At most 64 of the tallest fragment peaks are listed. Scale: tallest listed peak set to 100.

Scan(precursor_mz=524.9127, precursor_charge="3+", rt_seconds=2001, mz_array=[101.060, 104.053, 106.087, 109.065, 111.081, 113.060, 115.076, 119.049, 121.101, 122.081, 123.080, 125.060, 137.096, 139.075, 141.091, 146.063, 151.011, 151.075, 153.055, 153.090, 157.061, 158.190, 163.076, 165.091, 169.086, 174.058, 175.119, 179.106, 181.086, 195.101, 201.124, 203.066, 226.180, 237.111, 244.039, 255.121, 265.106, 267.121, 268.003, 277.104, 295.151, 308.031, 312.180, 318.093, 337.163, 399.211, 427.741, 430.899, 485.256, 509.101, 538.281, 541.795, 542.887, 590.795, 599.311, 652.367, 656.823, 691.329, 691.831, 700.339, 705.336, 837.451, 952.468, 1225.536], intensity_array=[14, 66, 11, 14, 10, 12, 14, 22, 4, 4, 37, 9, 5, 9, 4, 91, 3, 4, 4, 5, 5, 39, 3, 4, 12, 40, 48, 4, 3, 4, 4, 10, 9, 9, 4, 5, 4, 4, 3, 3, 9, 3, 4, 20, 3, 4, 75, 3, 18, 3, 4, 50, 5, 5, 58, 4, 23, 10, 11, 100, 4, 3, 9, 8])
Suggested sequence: (ac)-MSDDIDWLRSHR - 99%
Modifications: acetylation on the N-terminus
Precursor error: +0.8 ppm
Intensity explained: 66%
Protein match: A-kinase anchor protein 4 (AKAP4, Q5JQC9)
Protein positions: 10-21
Organism: Homo sapiens
Order not fixed by the main ion series: W7-R9
Peak assignments: 104.053: M immonium | 146.063: a1 | 174.058: b1 | 175.119: y1 | 203.066: internal SD | 295.151: y2-NH3 | 312.180: y2 | 318.093: internal SDD | 399.211: y3 | 427.741: y6^2+ | 485.256: y7^2+ | 538.281: y4-NH3 | 541.795: y8^2+ | 590.795: y9-NH3^2+ | 599.311: y9^2+ | 656.823: y10^2+ | 691.329: y11-H2O^2+ | 691.831: y11-NH3^2+ | 700.339: y11^2+ | 837.451: y6-NH3 | 952.468: y7-NH3

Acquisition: This one is from Homo sapiens. Sample details: material: ejaculated spermatozoa. The technique used to fragment the peptides was HCD.